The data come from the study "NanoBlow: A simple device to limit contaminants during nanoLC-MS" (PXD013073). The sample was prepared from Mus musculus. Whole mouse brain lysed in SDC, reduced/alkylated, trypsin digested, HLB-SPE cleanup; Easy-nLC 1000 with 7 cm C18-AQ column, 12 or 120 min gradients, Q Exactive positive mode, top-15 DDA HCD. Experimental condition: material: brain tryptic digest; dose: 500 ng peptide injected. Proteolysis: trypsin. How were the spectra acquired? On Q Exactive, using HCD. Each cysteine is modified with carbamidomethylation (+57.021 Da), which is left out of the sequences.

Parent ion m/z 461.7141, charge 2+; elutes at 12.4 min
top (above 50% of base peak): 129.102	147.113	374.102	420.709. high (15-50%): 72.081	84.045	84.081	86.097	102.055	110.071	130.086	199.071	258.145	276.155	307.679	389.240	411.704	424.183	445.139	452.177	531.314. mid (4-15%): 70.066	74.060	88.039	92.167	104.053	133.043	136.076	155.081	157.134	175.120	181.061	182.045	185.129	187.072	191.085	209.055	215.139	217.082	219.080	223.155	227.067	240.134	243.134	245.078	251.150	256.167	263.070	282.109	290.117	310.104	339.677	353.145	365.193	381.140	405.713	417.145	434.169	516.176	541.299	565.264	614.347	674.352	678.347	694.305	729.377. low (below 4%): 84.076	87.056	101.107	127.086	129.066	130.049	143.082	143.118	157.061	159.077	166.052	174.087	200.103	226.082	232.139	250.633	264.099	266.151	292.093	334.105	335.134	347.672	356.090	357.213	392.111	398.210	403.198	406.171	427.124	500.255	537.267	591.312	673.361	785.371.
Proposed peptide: EDM[Oxidation]AALEK
How sure: very strong
Error: +2.5 ppm | Backbone bonds with an ion: 5 of 7 | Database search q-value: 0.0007 | Precursor neutral mass: 921.414 Da
Ions assigned: 84.045 = imm. E-H2O, 84.081 = imm. K-NH3, 86.097 = imm. L/I, 88.039 = imm. D, 101.107 = imm. K, 102.055 = a1, 104.053 = imm. M, 129.102 = y1-H2O, 130.086 = y1-NH3, 143.082 = int(AA), 147.113 = y1, 157.134 = int(AL-CO), 185.129 = int(AL), 191.085 = int(M[Oxidation]A-CO), 215.139 = int(LE-CO), 217.082 = a2, 219.080 = int(M[Oxidation]A), 227.067 = b2-H2O, 243.134 = int(LE), 245.078 = b2, 256.167 = int(AAL), 258.145 = y2-H2O, 263.070 = int(DM[Oxidation]), 276.155 = y2, 290.117 = int(M[Oxidation]AA), 307.679 = y6-CH4SO²⁺, 334.105 = int(DM[Oxidation]A), 339.677 = y6²⁺, 374.102 = b3-H2O, 389.240 = y3, 392.111 = b3, 403.198 = int(M[Oxidation]AAL), 445.139 = b4-H2O, 516.176 = b5-H2O, 531.314 = y5, 614.347 = y6-CH4SO, 678.347 = y6, 729.377 = y7-CH4SO